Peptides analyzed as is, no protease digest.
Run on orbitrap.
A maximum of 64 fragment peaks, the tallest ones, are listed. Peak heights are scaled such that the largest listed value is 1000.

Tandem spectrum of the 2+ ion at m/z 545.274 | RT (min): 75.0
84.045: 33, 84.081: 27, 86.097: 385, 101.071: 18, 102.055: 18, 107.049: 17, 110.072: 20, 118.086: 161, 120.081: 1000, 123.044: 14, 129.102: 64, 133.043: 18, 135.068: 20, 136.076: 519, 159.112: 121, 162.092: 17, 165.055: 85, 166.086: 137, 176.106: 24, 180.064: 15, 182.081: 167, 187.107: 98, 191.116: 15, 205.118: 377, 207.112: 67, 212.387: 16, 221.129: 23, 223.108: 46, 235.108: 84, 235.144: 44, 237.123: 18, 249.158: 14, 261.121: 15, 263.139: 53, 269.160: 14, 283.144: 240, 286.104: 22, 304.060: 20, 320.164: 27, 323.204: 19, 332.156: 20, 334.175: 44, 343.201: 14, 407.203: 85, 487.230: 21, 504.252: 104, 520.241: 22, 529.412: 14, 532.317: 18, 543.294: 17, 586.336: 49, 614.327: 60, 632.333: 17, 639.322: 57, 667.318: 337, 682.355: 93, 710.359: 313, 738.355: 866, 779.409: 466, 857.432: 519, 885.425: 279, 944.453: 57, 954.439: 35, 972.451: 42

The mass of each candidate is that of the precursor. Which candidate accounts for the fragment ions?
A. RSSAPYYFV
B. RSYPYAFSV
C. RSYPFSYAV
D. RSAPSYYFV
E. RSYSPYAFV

Result: B, RSYPYAFSV.

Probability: 0.99
Annotation: 118.086 (y1); 205.118 (y2); 407.203 (b3); 504.252 (b4); 667.318 (b5); 738.355 (b6); 885.425 (b7); 972.451 (b8); 187.107 (y2-H2O); 334.175 (y3-H2O); 487.230 (b4-NH3); 954.439 (b8-H2O); 639.322 (a5); 710.359 (a6); 857.432 (a7); 207.112 (internal-YA-CO); 235.108 (internal-YA); 261.121 (internal-YP); 120.081 (F immonium); 136.076 (Y immonium)